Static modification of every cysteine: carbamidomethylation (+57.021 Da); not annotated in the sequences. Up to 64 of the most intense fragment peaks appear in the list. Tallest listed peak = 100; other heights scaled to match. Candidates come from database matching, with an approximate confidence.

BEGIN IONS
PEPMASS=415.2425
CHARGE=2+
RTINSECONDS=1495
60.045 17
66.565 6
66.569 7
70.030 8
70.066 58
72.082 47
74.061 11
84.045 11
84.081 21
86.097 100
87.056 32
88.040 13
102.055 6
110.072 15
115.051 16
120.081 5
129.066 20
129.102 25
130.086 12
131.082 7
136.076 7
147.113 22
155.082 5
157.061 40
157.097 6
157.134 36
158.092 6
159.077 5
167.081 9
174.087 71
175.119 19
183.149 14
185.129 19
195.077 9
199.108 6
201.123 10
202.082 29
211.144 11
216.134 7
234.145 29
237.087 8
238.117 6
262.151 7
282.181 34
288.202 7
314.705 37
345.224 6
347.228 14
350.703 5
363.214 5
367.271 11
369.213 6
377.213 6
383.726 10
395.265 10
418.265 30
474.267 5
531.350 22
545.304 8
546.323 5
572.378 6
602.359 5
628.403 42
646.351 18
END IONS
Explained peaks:
imm S: 60.045
imm P: 70.066
imm K-NH3: 84.081
imm L/I: 86.097
a1: 87.056
y1-H2O: 129.102
y1-NH3: 130.086
y1: 147.113
a2: 174.087
int PL-CO: 183.149
y4-NH3^2+: 201.123
b2: 202.082
int PL: 211.144
y2-H2O: 216.134
y2: 234.145
int PLA: 282.181
y6^2+: 314.705
y3: 347.228
int SPLA: 369.213
int PLAI: 395.265
y4: 418.265
y5: 531.350
y6: 628.403
Match: NSPLAISK
ID confidence: confident
Modified residues: none; Formula: C36H64N10O12; Monoisotopic mass: 828.4705 Da; Precursor mass error: -0.1 ppm; Share of listed intensity explained: 59%; Protein: 3-hydroxybutyryl-CoA dehydratase (crt, Q1D5U2); Order not fixed by the main ion series: N1-S2
Probably mixed in: ALTAEGIR (2+, m/z 415.74): y1 175.119, b2 185.129, y2 288.202, y3 345.224, y4 474.267, y5 545.304, y6 646.351

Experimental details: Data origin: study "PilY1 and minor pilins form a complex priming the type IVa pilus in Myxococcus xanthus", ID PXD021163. Sample from Myxococcus xanthus DK 1622. The sample: strain: DK1622 derivative. For digestion, trypsin was used. The instrument in this experiment was Q Exactive.